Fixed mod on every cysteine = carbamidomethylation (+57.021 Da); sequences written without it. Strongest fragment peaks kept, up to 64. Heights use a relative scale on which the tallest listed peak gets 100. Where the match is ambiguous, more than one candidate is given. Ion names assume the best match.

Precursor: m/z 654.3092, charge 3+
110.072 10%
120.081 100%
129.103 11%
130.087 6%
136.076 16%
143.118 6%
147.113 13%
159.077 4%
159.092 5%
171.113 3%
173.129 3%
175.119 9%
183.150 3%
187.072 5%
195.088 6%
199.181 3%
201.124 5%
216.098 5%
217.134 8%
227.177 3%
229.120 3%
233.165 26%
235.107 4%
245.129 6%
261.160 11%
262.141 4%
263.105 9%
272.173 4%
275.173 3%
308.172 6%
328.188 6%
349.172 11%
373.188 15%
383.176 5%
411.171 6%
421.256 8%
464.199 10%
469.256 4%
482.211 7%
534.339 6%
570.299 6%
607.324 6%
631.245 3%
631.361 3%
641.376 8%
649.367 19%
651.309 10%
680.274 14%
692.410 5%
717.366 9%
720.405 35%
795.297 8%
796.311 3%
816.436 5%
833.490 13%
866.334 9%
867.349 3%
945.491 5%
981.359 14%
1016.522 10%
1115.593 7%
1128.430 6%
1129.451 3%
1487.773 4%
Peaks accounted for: 147.11 is y1 +K | 262.14 is y2 +D | 349.17 is y3 +S | 464.20 is y4 +D | 680.27 is y6 +SE | 795.30 is y7 +D | 866.33 is y8 +A | 981.36 is y9 +D | 1128.43 is y10 +F | 195.09 is b2 +HG | 308.17 is b3 +I | 421.26 is b4 +L | 534.34 is b5 +L | 649.37 is b6 +D | 720.41 is b7 +A | 833.49 is b8 +L | 129.10 is y1-H2O | 130.09 is y1-NH3 | 631.36 is b6-H2O | 692.41 is a7 | 143.12 is internal GI-CO | 159.08 is internal DA-CO | 171.11 is internal GI | 187.07 is internal DA | 199.18 is internal IL-CO | 201.12 is internal LD-CO | 227.18 is internal IL | 229.12 is internal LD | 233.17 is internal LF-CO | 235.11 is internal FD-CO | 261.16 is internal LF | 263.11 is internal FD | 110.07 is H immonium | 120.08 is F immonium
Sequence: HGILLDALFDADSEDSDK
Estimated confidence: near certain
Molecular formula: C84H129N21O33 | Monoisotopic mass: 1959.9062 Da | Precursor mass error: -0.2 ppm | Cleavages seen: 15 of 17 | Precursor neutral mass: 1959.906 Da | Peptide ends: one end was not made by the enzyme | Residues whose order the peaks leave open: H1-G2, S13-E14

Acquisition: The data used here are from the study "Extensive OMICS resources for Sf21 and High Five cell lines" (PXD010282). The study's record names Spodoptera frugiperda and Trichoplusia ni. Conditions of this sample: strain: Sf21; material: cells; extract: tryptic peptides, high pH reversed-phase prefractionated; method: MaxQuant Andromeda peak list, HCD FTMS. Enzymatic digestion was performed using trypsin. Multiply charged fragments may be listed at their singly charged m/z, since the data were charge-deconvoluted.